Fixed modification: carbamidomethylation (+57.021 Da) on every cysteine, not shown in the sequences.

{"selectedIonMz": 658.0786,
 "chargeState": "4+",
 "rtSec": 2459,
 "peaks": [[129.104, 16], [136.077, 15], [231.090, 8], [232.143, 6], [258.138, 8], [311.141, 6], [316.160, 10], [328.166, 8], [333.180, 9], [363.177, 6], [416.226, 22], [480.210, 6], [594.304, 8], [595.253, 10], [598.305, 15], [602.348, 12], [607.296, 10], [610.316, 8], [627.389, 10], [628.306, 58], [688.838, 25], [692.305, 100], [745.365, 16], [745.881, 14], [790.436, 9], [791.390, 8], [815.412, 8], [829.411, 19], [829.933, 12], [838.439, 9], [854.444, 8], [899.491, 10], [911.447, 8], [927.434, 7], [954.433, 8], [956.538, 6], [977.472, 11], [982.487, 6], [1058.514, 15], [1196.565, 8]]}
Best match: KANIRDNQDGTYLVSYVPDM[+15.9949]TGR (0.90)
Precursor mass error: +9.5 ppm; Bonds covered: 7 of 22; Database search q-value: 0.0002; Precursor neutral mass: 2628.285 Da
Annotated peaks: y6 at 692.305, y6-CH4SO at 628.306, b12++ at 688.838, y4-CH4SO at 416.226, b15-H2O++ at 829.411, b13++ at 745.365, Y immonium at 136.077, b11-H2O++ at 598.305, y9-CH4SO at 977.472, b11++ at 607.296, y3-NH3 at 316.160, y5 at 595.253, b15++ at 838.439, b16-NH3++ at 911.447, y8 at 954.433, b11-NH3 at 1196.565, y2 at 232.143

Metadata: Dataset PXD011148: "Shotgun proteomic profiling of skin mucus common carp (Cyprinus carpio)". The specimen is from Cyprinus carpio. Sample conditions: material: skin mucus; treatment: non-exposed control; group: non-exposed control. The peptides result from digestion with trypsin. The instrument was TripleTOF 5600.